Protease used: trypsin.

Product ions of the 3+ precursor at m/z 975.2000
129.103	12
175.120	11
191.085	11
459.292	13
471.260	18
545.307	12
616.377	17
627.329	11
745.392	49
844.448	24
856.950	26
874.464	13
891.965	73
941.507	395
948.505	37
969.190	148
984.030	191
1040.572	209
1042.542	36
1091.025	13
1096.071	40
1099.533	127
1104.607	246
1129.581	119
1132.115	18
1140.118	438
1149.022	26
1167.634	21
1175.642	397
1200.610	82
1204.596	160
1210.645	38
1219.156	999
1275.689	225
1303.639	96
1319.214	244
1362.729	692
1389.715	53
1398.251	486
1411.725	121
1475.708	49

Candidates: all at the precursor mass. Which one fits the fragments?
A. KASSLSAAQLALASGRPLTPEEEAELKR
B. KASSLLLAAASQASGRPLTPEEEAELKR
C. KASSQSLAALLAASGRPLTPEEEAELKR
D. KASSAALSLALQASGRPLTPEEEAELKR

Chosen: A (KASSLSAAQLALASGRPLTPEEEAELKR). Matches (b and y ions) = 17 for A, 10 for B, 12 for C and 10 for D.

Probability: 99%
What each peak is:
m/z 175.120: y1
m/z 616.377: y5
m/z 874.464: y7
m/z 1411.725: y12
m/z 891.965: y16^2+
m/z 948.505: y17^2+
m/z 984.030: y18^2+
m/z 1040.572: y19^2+
m/z 1104.607: y20^2+
m/z 1140.118: y21^2+
m/z 1175.642: y22^2+
m/z 1219.156: y23^2+
m/z 1275.689: y24^2+
m/z 1319.214: y25^2+
m/z 1362.729: y26^2+
m/z 1398.251: y27^2+
m/z 844.448: b9
m/z 1096.071: y20-17^2+
m/z 1210.645: y23-17^2+
m/z 1389.715: y27-17^2+
m/z 969.190: p-18^3+